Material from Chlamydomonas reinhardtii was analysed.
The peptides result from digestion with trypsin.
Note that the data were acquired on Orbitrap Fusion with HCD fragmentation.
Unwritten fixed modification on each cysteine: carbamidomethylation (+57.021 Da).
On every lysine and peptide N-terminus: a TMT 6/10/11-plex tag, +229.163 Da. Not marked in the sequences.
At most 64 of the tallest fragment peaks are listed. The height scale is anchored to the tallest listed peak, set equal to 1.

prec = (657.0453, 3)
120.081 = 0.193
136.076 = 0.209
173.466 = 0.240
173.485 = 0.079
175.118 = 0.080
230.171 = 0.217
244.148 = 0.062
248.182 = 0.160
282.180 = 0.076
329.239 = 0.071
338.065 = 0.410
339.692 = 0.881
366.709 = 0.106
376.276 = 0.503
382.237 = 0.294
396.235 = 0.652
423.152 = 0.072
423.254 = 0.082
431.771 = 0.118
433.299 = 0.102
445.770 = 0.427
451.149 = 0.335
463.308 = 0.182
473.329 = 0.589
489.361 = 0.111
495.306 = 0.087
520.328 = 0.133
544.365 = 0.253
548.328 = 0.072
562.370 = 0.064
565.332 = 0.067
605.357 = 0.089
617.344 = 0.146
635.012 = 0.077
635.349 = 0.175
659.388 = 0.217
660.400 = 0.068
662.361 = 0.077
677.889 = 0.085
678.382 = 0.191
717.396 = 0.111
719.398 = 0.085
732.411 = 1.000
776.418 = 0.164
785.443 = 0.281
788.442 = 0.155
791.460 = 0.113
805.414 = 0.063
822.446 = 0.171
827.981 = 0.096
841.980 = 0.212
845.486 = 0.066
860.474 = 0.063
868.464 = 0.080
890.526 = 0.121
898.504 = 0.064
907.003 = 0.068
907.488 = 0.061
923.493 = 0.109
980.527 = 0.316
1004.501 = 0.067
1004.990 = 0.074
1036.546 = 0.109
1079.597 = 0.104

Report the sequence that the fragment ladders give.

Neutral mass 1968.114 Da (precursor m/z 657.0453, 3+).

Beginning at water plus a proton (19.018), read the y ions from the C-terminus:
y1 376.276: +357.258 = K(+229.16)
y2 473.329: +97.053 = P
y3 544.365: +71.036 = A
y4 659.388: +115.023 = D
y6 923.493: +264.105 = tentatively T + Y, order unknown
y7 980.527: +57.034 = G
y8 1079.597: +99.070 = V
Whole peptide (MH+) minus the last y ion: 889.52 = a gap, not read here

b series (read from the N-terminus; start 1.007, a proton):
b1 329.239: +328.232 = V with the terminal +229.16
b? 678.382: +349.143 = tentatively W + Y, order unknown
b? 791.460: +113.078 = L/I
b? 890.526: +99.066 = V

Sequence with mass gaps: V<gap 349.143>LVVG<gap 264.105>DAPK. L stands for leucine or isoleucine, which have the same mass.

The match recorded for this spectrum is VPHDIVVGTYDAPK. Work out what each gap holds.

Gap 349.143 -> PHD (349.139)
Gap 264.105 -> TY (264.111)
Calculated mass 1968.109 Da; observed 1968.114 Da.

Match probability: 0.99
Labelled peaks: 136.076 -> immonium Y | 230.171 -> whole tag | 282.180 -> b3++ | 329.239 -> b1 | 339.692 -> b4++ | 376.276 -> y1 | 396.235 -> b5++ | 445.770 -> b6++ | 473.329 -> y2 | 495.306 -> b7++ | 544.365 -> y3 | 565.332 -> b9-H2O++ | 659.388 -> y4 | 678.382 -> b4 | 791.460 -> b5 | 890.526 -> b6 | 923.493 -> y6 | 980.527 -> y7 | 1079.597 -> y8